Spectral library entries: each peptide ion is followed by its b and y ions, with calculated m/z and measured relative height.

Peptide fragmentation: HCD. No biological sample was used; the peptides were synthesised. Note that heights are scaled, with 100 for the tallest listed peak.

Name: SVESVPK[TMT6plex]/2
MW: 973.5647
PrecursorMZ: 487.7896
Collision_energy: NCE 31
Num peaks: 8
187.108 17 b2
316.150 5 b3
376.276 5 y1
403.182 5 b4
473.328 100 y2
572.397 3 y3
659.429 7 y4
788.472 6 y5

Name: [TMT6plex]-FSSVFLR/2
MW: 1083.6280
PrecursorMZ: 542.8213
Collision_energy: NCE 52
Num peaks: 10
175.119 100 y1
288.203 10 y2
377.239 30 b1
435.271 6 y3
464.271 43 b2
551.303 88 b3
621.372 4 y5
650.371 18 b4
708.404 4 y6
797.440 2 b5

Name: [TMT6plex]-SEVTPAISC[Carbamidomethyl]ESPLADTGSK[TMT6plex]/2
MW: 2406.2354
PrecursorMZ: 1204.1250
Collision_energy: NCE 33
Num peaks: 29
317.202 9 b1
376.276 15 y1
446.245 38 b2
463.308 8 y2
520.329 15 y3
545.313 53 b3
621.377 69 y4
646.361 100 b4
736.404 20 y5
743.414 2 b5
807.441 17 y6
814.451 27 b6
881.448 11 y15++
920.525 2 y7
927.535 33 b7
931.972 2 y16++
1014.567 8 b8
1017.578 29 y8
1104.610 20 y9
1174.598 4 b9
1233.652 6 y10
1303.640 9 b10
1390.672 8 b11
1393.683 6 y11
1480.715 15 y12
1593.799 3 y13
1761.889 11 y15
1786.873 3 b15
1862.937 4 y16

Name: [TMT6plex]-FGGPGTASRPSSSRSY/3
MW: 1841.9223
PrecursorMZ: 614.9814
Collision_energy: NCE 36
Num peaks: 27
182.081 31 y1
269.113 32 y2
377.239 25 b1
392.185 29 y7++
425.214 3 y3
434.260 14 b2
470.236 5 y8++
491.282 63 b3
512.246 5 y4
513.752 4 y9++
530.790 78 b9++
549.270 11 y10++
579.317 1 b10++
599.278 13 y5
622.833 5 b11++
628.305 2 y12++
645.356 34 b5
666.349 9 b12++
676.831 9 y13++
686.310 12 y6
705.342 9 y14++
709.865 16 b13++
733.853 41 y15++
746.403 24 b6
783.363 100 y7
817.441 11 b7
904.473 7 b8

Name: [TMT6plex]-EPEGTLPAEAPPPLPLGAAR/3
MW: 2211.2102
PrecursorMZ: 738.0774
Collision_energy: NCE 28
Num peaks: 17
175.119 2 y1
359.213 4 b1
446.274 34 y9++
494.801 100 y10++
530.319 3 y11++
584.352 6 y6
678.885 6 y14++
743.377 15 b5
794.488 12 y8
856.461 71 b6
891.541 27 y9
988.594 70 y10
1024.551 5 b8
1059.631 7 y11
1153.594 9 b9
1188.674 3 y12
1224.631 32 b10

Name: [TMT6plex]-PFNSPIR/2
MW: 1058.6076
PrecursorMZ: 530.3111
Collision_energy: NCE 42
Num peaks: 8
175.119 100 y1
385.256 26 y3
472.288 19 y4
474.291 41 b2
586.331 18 y5
588.334 66 b3
675.366 92 b4
733.399 14 y6

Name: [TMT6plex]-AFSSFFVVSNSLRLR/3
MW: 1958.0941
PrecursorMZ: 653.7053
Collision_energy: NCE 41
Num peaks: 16
175.119 87 y1
288.203 9 y2
301.207 24 b1
423.251 7 y7++
448.276 8 b2
472.785 13 y8++
522.320 7 y9++
535.308 12 b3
622.340 75 b4
769.408 100 b5
836.456 14 b13++
845.495 24 y7
916.477 54 b6
944.564 18 y8
1015.545 12 b7
1043.632 6 y9

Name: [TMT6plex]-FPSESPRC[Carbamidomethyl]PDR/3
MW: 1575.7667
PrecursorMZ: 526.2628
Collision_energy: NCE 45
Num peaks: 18
175.119 100 y1
274.118 1 y4++
290.146 3 y2
352.169 3 y5++
377.239 78 b1
387.199 19 y3
400.695 6 y6++
444.211 10 y7++
474.291 4 b2
508.733 1 y8++
515.780 4 b7++
547.229 20 y4
552.249 2 y9++
561.323 23 b3
600.775 16 y10++
690.366 19 b4
701.835 2 b10++
777.398 7 b5